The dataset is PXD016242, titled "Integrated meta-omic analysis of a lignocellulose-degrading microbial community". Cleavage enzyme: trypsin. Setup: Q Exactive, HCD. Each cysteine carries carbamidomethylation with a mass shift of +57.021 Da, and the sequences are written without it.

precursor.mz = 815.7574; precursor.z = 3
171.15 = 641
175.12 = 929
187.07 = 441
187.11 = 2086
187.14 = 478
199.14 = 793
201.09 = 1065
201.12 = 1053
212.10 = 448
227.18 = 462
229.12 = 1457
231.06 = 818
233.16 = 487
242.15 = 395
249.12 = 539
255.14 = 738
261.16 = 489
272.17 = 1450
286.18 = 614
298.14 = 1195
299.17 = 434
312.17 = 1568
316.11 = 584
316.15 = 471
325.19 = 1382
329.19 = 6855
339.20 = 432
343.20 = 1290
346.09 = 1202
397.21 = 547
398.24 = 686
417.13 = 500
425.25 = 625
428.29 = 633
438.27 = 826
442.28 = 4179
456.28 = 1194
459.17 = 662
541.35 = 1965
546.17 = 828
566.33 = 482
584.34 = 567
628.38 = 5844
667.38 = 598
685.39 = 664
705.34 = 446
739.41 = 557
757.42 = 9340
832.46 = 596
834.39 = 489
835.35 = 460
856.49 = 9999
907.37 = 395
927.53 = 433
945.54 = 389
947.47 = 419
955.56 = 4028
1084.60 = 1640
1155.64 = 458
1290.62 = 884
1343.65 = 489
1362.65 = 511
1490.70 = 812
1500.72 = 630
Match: SVVGLQTFIDDDAEVVESVIGPR (confident, 99%)
Elemental formula: C107H173N27O38 | Theoretical neutral mass: 2444.2435 Da | Matched intensity: 93% | Protein: Putative glucose-1-phosphate adenylyltransferase (COPRO5265_1136, B5Y9J8) | Location: 303-325 | Order taken from the database: S1-V2
Peak identities: 175.12 is y1; 272.17 is y2; 329.19 is y3; 442.28 is y4; 541.35 is y5; 628.38 is y6; 757.42 is y7; 856.49 is y8; 955.56 is y9; 1084.60 is y10; 1155.64 is y11; 1500.72 is y14; 187.11 is b2; 286.18 is b3; 343.20 is b4; 456.28 is b5; 584.34 is b6; 685.39 is b7; 832.46 is b8; 945.54 is b9; 1290.62 is b12; 1490.70 is b14; 255.14 is y2-NH3; 312.17 is y3-NH3; 425.25 is y4-NH3; 739.41 is y7-H2O; 325.19 is b4-H2O; 438.27 is b5-H2O; 566.33 is b6-H2O; 667.38 is b7-H2O; 927.53 is b9-H2O; 1343.65 is b13-H2O; 428.29 is a5; 171.15 is int. VV-CO; 187.07 is int. DA; 199.14 is int. VV; 201.09 is int. AE; 201.12 is int. ID-CO; 229.12 is int. ID; 231.06 is int. DD; 233.16 is int. FI-CO; 242.15 is int. LQ; 249.12 is int. TF; 261.16 is int. FI; 298.14 is int. VES-H2O; 299.17 is int. GLQ; 316.11 is int. DAE; 316.15 is int. VES; 346.09 is int. DDD; 398.24 is int. VGLQ; 417.13 is int. DDDA; 459.17 is int. IDDD